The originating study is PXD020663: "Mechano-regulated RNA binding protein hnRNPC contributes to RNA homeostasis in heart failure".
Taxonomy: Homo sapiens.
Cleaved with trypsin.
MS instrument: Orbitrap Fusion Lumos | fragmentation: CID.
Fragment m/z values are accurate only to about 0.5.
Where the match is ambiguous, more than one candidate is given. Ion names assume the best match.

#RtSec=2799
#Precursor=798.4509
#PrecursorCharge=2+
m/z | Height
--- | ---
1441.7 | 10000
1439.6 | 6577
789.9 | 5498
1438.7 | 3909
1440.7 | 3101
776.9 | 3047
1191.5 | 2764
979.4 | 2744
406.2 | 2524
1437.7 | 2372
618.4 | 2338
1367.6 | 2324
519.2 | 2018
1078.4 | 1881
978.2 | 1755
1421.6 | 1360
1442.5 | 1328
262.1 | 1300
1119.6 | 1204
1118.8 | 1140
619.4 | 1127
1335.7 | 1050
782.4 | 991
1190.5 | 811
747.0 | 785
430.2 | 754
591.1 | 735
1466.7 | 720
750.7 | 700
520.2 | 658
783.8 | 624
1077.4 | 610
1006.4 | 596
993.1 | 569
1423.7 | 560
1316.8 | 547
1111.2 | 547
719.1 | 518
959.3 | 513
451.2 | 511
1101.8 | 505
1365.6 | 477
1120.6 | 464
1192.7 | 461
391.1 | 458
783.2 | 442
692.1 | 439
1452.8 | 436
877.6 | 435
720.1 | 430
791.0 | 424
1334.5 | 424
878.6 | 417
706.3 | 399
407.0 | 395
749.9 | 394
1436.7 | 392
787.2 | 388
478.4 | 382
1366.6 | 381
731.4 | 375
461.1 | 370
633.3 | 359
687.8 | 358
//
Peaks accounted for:
mz,ion
262.1,y2
391.1,y3
406.2,b1
407.0,b1 13C
461.1,y4-NH3
519.2,b2
520.2,b2 13C
591.1,y5
618.4,b3
619.4,b3 13C
719.1,y6
877.6,b6
978.2,y9
1077.4,y10
1118.8,b8
1190.5,y11
1316.8,b10-H2O
1334.5,b10
1421.6,b11
Match: (+304.21)-TIVSTAQISESR, 0.99
PTMs: a TMTpro tag on the N-terminus
Chemical formula: C61[13C]7H119N17[15N]2O24
Monoisotopic mass: 1594.8851 Da
Precursor mass error: +1.4 ppm
Share of listed intensity explained: 23%
Backbone bonds with an ion: 9 of 11
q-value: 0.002
Source protein: Titin (TTN, Q8WZ42)
Protein positions: 206-217
Protein's organism: Homo sapiens
Neutral mass: 1594.887 Da
Stretches of unproven order: S4-A6